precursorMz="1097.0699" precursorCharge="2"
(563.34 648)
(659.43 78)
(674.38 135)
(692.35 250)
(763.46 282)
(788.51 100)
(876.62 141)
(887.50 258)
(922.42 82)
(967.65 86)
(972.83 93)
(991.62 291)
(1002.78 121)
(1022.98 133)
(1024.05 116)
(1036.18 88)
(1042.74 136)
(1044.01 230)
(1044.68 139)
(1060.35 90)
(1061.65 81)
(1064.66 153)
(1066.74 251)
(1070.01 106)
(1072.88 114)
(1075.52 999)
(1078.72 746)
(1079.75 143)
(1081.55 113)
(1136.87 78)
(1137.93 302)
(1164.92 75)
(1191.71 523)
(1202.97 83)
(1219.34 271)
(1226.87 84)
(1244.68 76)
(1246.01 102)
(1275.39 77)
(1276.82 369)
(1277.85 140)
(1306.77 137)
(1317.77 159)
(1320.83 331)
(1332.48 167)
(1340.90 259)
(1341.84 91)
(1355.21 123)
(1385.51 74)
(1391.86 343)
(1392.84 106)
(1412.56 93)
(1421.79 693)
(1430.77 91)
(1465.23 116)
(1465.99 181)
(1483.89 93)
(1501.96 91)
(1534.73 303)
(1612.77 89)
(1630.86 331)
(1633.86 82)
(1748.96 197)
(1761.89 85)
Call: [Carbamyl]-KSSVDVLTELSDIAEPYGVK [70%] / K[Carbamyl]SSVDVLTELSDIAEPYGVK [10%] / other [20%]
The peaks do not settle the modification site.
Measured neutral mass: 2192.125 Da
Peaks accounted for for the first candidate: 563.34 [y5], 692.35 [y6], 763.46 [y7], 876.62 [y8], 991.62 [y9], 1078.72 [y10], 1191.71 [y11], 1320.83 [y12], 1421.79 [y13], 1534.73 [y14], 1633.86 [y15], 1748.96 [y16], 659.43 [b6], 1317.77 [b12], 1430.77 [b13], 1501.96 [b14], 1630.86 [b15], 674.38 [y6-18], 1483.89 [b14-18], 1612.77 [b15-18], 1079.75 [y10+i]

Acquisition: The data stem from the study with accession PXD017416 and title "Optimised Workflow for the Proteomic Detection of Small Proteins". The sample comes from Bacillus subtilis subsp. subtilis str. 168. Sample conditions: strain: 168 trp+; material: cells; extract: Lys-C digest; method: LTQ Orbitrap Elite, CID. Frag. method: CID. Fragment tolerance: 0.5 m/z.